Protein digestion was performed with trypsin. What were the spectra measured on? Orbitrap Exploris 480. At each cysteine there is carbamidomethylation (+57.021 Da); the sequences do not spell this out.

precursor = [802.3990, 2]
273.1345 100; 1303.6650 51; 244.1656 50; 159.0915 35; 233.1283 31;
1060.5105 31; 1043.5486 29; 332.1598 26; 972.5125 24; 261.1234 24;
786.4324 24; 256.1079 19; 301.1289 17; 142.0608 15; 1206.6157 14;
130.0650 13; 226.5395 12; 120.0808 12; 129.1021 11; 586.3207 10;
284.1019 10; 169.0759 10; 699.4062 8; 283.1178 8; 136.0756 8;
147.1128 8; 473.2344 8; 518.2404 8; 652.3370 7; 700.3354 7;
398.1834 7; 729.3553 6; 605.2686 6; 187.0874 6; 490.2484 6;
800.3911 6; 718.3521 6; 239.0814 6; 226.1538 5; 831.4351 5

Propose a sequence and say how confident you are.
NWPYAWSLLNDPK, probability 99%

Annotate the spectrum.
- 273.1345: a2
- 1303.6650: y11
- 244.1656: y2
- 159.0915: Imm-W
- 233.1283: internal PY-CO
- 1043.5486: y9
- 332.1598: internal PYA
- 972.5125: y8
- 261.1234: internal PY
- 786.4324: y7
- 301.1289: b2
- 1206.6157: y10
- 129.1021: y1-H2O
- 586.3207: y5
- 284.1019: b2-NH3
- 699.4062: y6
- 283.1178: b2-H2O
- 136.0756: Imm-Y
- 147.1128: y1
- 473.2344: y4
- 518.2404: internal WPYA
- 652.3370: y11++
- 398.1834: b3
- 605.2686: internal PYAWS
- 718.3521: internal PYAWSL
- 226.1538: y2-H2O

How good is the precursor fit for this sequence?
The error is +0.2 ppm, given a calculated m/z of 802.3988.

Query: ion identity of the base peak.
m/z 273.1345 = a2; the first 2 residues (NW), charge 1+, minus CO.